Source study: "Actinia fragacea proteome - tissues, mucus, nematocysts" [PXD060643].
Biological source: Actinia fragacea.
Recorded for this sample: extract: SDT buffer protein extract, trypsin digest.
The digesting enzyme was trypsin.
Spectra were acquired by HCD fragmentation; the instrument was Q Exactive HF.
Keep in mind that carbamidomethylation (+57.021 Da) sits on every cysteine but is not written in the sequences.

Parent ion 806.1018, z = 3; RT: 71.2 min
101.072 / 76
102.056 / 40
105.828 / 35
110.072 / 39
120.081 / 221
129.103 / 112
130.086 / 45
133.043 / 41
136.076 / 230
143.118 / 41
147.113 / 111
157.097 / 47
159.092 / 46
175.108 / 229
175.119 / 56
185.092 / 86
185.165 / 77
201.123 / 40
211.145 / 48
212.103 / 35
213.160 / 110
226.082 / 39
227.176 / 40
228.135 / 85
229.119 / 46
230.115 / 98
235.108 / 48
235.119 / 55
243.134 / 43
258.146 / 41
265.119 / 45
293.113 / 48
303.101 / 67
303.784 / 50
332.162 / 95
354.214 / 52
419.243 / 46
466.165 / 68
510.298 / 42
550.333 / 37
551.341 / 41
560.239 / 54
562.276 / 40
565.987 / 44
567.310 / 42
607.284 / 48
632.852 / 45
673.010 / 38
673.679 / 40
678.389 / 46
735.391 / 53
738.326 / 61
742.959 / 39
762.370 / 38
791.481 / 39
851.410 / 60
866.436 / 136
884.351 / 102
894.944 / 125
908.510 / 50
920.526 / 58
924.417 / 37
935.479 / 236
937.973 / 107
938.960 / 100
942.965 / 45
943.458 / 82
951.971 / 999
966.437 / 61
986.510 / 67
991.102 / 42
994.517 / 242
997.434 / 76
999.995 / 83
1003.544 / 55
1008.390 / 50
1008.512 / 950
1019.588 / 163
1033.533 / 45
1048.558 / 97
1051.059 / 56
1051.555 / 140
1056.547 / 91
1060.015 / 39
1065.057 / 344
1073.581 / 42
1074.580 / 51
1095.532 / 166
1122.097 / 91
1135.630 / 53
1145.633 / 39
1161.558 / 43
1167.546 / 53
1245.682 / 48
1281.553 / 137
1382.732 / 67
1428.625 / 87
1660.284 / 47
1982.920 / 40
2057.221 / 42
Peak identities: 175.108 [y2]; 354.214 [b4]; 678.389 [b7]; 791.481 [b8]; 920.526 [b9]; 1019.588 [b10]; 510.298 [b10(2+)]; 1245.682 [b12]; 1382.732 [b13]; 735.391 [b14(2+)]; 866.436 [b16(2+)]; 894.944 [b17(2+)]; 951.971 [b18(2+)]; 1008.512 [b19(2+)]; 1065.057 [b20(2+)]; 157.097 [y2-H2O]; 942.965 [b18-H2O(2+)]; 943.458 [b18-NH3(2+)]; 999.995 [b19-NH3(2+)]; 1056.547 [b20-NH3(2+)]; 185.165 [int IV-CO]; 201.123 [int EV-CO]; 211.145 [int PL]; 213.160 [int IV]; 227.176 [int LL]; 228.135 [int LN]; 229.119 [int EV]; 235.108 [int SF]; 243.134 [int LE]; 567.310 [int PLNLE]; 102.056 [Imm-E]; 110.072 [Imm-H]; 120.081 [Imm-F]
Proposed peptide: KGPAPLNLEVPEHSFDGNLLIVG, probability 0.99
Mods: none; Share of listed intensity explained: 50%; Cleavages seen: 14 of 22; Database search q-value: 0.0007; Measured neutral mass: 2415.284 Da; Order taken from the database: K1-A4, P5-N7, P11-E12, F15-D16, V22-G23